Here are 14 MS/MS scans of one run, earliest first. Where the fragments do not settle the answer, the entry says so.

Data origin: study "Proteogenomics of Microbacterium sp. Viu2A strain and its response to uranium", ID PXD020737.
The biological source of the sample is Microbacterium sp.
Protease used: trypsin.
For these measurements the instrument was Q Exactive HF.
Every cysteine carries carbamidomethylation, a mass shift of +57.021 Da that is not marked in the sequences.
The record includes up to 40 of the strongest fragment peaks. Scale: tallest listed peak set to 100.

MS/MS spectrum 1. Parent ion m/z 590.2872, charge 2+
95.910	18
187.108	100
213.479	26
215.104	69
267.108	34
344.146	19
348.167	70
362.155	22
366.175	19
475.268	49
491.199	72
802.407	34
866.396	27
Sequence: DVVGM[+15.9949]AQTGTGK (0.60); else other (0.40)
Peak identities:
95.910	18	unassigned
187.108	100	a2
213.479	26	unassigned
215.104	69	b2
267.108	34	unassigned
344.146	19	unassigned
348.167	70	unassigned
362.155	22	unassigned
366.175	19	unassigned
475.268	49	unassigned
491.199	72	unassigned
802.407	34	y9-CH4SO
866.396	27	y9

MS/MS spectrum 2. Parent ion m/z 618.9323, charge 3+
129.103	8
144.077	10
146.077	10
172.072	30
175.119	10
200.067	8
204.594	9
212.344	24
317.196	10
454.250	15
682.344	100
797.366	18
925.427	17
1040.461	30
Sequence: NGSGNGADAADGADPMHAAR (0.90)
Modifications: none
Precursor mass error: +2.1 ppm
Order not fixed by the main ion series: N1-G2, S3-A10, G12-A13, P15-M16
Peak identities:
129.103	8	unassigned
144.077	10	a2
146.077	10	unassigned
172.072	30	b2
175.119	10	y1
200.067	8	unassigned
204.594	9	unassigned
212.344	24	unassigned
317.196	10	y3
454.250	15	y4
682.344	100	y6
797.366	18	y7
925.427	17	y9
1040.461	30	y10

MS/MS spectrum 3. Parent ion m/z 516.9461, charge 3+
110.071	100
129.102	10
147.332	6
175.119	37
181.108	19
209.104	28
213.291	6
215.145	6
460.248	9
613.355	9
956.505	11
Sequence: HADLRPGATAVIGDR (0.90)
Modifications: none
Precursor mass error: -0.2 ppm
Order not fixed by the main ion series: H1-A2, L4-R5, P6-V11, I12-D14
Peak identities:
110.071	100	imm(H)
129.102	10	unassigned
147.332	6	unassigned
175.119	37	y1
181.108	19	a2
209.104	28	b2
213.291	6	unassigned
215.145	6	unassigned
460.248	9	y4
613.355	9	y12^2+
956.505	11	y10

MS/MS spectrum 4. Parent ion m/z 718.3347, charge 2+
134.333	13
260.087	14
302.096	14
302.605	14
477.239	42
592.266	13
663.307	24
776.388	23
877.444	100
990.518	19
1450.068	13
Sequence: GSDADITIADAGSSR (0.99)
Modifications: none
Precursor mass error: -2.7 ppm
Order not fixed by the main ion series: G1-D3, A4-D5, A11-R15
Peak identities:
134.333	13	unassigned
260.087	14	b3
302.096	14	internal-DAD
302.605	14	unassigned
477.239	42	y5
592.266	13	y6
663.307	24	y7
776.388	23	y8
877.444	100	y9
990.518	19	y10
1450.068	13	unassigned

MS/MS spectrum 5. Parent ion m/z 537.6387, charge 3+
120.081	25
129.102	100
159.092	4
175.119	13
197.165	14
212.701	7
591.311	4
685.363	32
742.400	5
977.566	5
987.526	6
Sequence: KLPERPLWLSSER (0.90)
Modifications: none
Precursor mass error: +0.2 ppm
Protein: ATP-dependent zinc metalloprotease FtsH (ftsH, A0AAD3ZYA3)
Order not fixed by the main ion series: K1-L2, P3-R5, P6-W8, L9-E12
Peak identities:
120.081	25	unassigned
129.102	100	unassigned
159.092	4	imm(W)
175.119	13	y1
197.165	14	unassigned
212.701	7	unassigned
591.311	4	y5
685.363	32	y11^2+
742.400	5	unassigned
977.566	5	unassigned
987.526	6	y8

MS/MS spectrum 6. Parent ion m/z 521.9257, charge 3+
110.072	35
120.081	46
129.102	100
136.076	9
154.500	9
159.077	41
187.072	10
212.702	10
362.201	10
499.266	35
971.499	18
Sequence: DAMKFPDFIHSQK (0.90)
Modifications: none
Precursor mass error: +0.1 ppm
Protein: Catalase (NMQ05_17620, A0ACD4B5A3)
Order not fixed by the main ion series: D1-A2, M3-F5, P6-I9, S11-K13
Peak identities:
110.072	35	imm(H)
120.081	46	imm(F)
129.102	100	y1-H2O
136.076	9	unassigned
154.500	9	unassigned
159.077	41	a2
187.072	10	b2
212.702	10	unassigned
362.201	10	y3
499.266	35	y4
971.499	18	y8

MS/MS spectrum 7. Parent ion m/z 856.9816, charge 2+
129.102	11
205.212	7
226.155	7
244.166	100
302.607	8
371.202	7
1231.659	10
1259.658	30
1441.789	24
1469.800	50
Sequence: RVDSVSQSLSSLPIPK (0.60); else other (0.40)
Peak identities:
129.102	11	y1-H2O
205.212	7	unassigned
226.155	7	y2-H2O
244.166	100	y2
302.607	8	unassigned
371.202	7	b3
1231.659	10	a12
1259.658	30	b12
1441.789	24	unassigned
1469.800	50	b14

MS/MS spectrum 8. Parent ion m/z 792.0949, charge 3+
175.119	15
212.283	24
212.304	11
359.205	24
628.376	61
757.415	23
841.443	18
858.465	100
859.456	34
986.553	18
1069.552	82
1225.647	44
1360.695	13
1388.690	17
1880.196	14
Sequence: IDRDEVLLDVGYKTEGVIPSR (0.90)
Modifications: none
Precursor mass error: +3.7 ppm
Order not fixed by the main ion series: I1-L7, L8-D9, V10-G11, G16-I18, P19-S20
Peak identities:
175.119	15	y1
212.283	24	unassigned
212.304	11	unassigned
359.205	24	y3
628.376	61	y6
757.415	23	y7
841.443	18	b7
858.465	100	y8
859.456	34	unassigned
986.553	18	y9
1069.552	82	b9
1225.647	44	b11
1360.695	13	unassigned
1388.690	17	b12
1880.196	14	unassigned

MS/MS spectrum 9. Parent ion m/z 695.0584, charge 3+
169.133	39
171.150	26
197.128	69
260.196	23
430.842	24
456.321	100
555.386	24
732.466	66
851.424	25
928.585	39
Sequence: KVILTPDSGDEPVIYPVLK (0.90)
Modifications: none
Precursor mass error: -3.8 ppm
Protein: DNA-directed RNA polymerase subunit beta' (rpoC, A0AAJ5VCT3)
Order not fixed by the main ion series: K1-T5, P6-E11, P12-V13, I14-Y15, P16-V17, L18-K19
Peak identities:
169.133	39	internal-PV-CO
171.150	26	unassigned
197.128	69	internal-PV
260.196	23	y2
430.842	24	unassigned
456.321	100	y4
555.386	24	b5
732.466	66	y6
851.424	25	unassigned
928.585	39	y8

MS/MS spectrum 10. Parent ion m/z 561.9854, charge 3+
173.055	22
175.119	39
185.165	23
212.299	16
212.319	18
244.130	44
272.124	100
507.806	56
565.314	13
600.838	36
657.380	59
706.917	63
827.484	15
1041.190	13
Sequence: DGVVLADGLAIESLRR (0.90)
Modifications: none
Precursor mass error: +1.7 ppm
Order not fixed by the main ion series: D1-G2, G8-R15
Peak identities:
173.055	22	b2
175.119	39	y1
185.165	23	unassigned
212.299	16	unassigned
212.319	18	unassigned
244.130	44	a3
272.124	100	b3
507.806	56	y9^2+
565.314	13	y10^2+
600.838	36	y11^2+
657.380	59	y12^2+
706.917	63	y13^2+
827.484	15	unassigned
1041.190	13	unassigned

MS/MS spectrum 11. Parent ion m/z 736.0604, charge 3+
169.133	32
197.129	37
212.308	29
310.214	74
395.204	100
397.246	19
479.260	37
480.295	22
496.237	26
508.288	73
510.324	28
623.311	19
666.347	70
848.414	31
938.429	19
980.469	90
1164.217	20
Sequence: LSPVLITSQTSVDQAGLDSFK (0.90)
Modifications: none
Precursor mass error: +2.9 ppm
Order not fixed by the main ion series: L1-V4, I6-V12, D13-A15, G16-L17, D18-K21
Peak identities:
169.133	32	unassigned
197.129	37	unassigned
212.308	29	unassigned
310.214	74	internal-PVL
395.204	100	unassigned
397.246	19	b4
479.260	37	unassigned
480.295	22	unassigned
496.237	26	y4
508.288	73	unassigned
510.324	28	b5
623.311	19	unassigned
666.347	70	y6
848.414	31	y8-NH3
938.429	19	unassigned
980.469	90	y9
1164.217	20	unassigned

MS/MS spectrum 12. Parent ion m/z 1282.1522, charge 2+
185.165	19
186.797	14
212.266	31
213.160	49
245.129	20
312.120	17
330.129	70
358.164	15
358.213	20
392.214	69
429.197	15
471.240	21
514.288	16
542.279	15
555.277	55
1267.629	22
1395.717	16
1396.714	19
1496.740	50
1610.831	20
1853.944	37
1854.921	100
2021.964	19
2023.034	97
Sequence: LVEEAPAPFLTQEQNDLLYSASK (0.90)
Modifications: none
Precursor mass error: +1.8 ppm
Order not fixed by the main ion series: L1-V2, P6-A7, P8-L10, T11-Q12, E13-L18, S20-K23
Peak identities:
185.165	19	a2
186.797	14	unassigned
212.266	31	unassigned
213.160	49	b2
245.129	20	internal-PF
312.120	17	internal-EEA-H2O
330.129	70	internal-EEA
358.164	15	internal-VEE
358.213	20	internal-PFL
392.214	69	y4
429.197	15	internal-VEEA
471.240	21	b4
514.288	16	a5
542.279	15	b5
555.277	55	y5
1267.629	22	y11
1395.717	16	unassigned
1396.714	19	unassigned
1496.740	50	y13
1610.831	20	unassigned
1853.944	37	y16
1854.921	100	unassigned
2021.964	19	unassigned
2023.034	97	unassigned

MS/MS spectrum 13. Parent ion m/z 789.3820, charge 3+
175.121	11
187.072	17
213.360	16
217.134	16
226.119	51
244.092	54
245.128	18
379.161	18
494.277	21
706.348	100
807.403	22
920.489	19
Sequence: DAGYPQPFVVDEQLTPDATFR (0.90)
Modifications: none
Precursor mass error: +0.6 ppm
Order not fixed by the main ion series: D1-A2, Y4-Q13, P16-D17, A18-F20
Peak identities:
175.121	11	y1
187.072	17	b2
213.360	16	unassigned
217.134	16	internal-PF-CO
226.119	51	internal-PQ
244.092	54	b3
245.128	18	internal-PF
379.161	18	unassigned
494.277	21	y4
706.348	100	y6
807.403	22	y7
920.489	19	y8

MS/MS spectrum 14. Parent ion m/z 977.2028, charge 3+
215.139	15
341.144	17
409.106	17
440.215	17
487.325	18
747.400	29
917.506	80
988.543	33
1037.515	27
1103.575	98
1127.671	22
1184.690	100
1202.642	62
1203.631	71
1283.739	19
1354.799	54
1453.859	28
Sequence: ELSIKHDVDPNEVVAVGDLVEALVLQK (0.90)
Modifications: none
Precursor mass error: +2.0 ppm
Protein: 30S ribosomal protein S1 (rpsA, A0ACD4B9M4)
Order not fixed by the main ion series: E1-D9, P10-V13, A15-V16, D18-L23, V24-K27
Peak identities:
215.139	15	a2
341.144	17	internal-PNE
409.106	17	unassigned
440.215	17	internal-PNEV
487.325	18	y4
747.400	29	unassigned
917.506	80	unassigned
988.543	33	unassigned
1037.515	27	b9
1103.575	98	unassigned
1127.671	22	y10
1184.690	100	y11
1202.642	62	unassigned
1203.631	71	unassigned
1283.739	19	unassigned
1354.799	54	y13
1453.859	28	y14